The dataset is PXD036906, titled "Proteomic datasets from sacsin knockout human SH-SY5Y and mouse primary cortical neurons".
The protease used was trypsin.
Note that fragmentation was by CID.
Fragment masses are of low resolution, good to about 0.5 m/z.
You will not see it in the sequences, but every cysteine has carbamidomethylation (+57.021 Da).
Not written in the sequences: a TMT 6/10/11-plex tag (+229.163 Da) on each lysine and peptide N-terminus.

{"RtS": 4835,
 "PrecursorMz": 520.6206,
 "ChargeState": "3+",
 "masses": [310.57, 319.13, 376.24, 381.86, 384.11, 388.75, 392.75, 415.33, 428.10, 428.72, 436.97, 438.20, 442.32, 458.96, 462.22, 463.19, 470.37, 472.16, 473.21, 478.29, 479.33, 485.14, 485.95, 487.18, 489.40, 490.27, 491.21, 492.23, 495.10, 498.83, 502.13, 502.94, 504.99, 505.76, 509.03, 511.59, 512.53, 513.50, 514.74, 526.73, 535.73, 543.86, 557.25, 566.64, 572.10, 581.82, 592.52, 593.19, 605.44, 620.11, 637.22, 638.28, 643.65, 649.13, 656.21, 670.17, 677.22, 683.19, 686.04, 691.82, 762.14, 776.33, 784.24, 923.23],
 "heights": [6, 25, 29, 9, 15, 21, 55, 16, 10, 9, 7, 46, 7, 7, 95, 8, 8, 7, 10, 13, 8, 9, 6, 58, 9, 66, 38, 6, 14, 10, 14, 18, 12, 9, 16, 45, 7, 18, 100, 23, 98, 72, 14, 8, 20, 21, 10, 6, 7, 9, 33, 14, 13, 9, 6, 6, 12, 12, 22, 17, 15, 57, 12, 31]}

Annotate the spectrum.
376.24 is y1+ | 490.27 is y2+ | 637.22 is y3+ | 319.13 is y3++ | 392.75 is y4++ | 442.32 is y5++ | 572.10 is y8++ | 677.22 is b5+ | 776.33 is b6+ | 388.75 is b6++ | 462.22 is b7++ | 535.73 is b8++ | 472.16 is y2-H2O+ | 473.21 is y2-NH3+ | 526.73 is b8-H2O++ | 514.74 is prec-H2O+++ | 638.28 is y3+ isotope

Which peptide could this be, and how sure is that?
MGMGAVFFNK
Confidence: 0.99
Not ruled out: none

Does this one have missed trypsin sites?
None present.